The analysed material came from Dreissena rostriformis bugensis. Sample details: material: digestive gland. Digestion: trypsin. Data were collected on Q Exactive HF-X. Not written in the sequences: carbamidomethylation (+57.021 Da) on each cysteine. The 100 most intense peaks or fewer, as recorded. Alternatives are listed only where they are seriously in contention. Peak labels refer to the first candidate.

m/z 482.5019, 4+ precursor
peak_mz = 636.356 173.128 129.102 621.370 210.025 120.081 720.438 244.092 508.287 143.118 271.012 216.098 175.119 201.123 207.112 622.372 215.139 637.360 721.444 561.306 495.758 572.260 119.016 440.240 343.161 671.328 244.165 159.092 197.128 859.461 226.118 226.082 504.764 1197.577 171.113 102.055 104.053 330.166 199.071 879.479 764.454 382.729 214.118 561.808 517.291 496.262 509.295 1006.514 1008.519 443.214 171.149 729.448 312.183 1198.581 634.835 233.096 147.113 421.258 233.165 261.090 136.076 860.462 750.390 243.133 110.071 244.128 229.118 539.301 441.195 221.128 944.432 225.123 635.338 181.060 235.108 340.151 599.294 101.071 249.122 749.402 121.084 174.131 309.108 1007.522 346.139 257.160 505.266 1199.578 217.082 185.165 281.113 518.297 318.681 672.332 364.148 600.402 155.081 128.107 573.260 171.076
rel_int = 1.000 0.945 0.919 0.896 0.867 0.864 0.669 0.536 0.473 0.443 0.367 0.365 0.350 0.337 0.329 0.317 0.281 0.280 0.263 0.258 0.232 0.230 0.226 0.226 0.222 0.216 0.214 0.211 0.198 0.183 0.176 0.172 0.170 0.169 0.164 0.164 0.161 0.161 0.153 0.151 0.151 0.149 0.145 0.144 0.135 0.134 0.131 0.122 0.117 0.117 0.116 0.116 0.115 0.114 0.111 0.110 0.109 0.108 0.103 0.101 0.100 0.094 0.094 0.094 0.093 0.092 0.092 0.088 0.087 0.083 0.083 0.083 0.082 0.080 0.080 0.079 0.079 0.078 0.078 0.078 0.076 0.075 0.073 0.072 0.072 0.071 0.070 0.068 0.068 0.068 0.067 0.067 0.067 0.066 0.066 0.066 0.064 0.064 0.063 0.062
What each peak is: none made
Shortlist: unassigned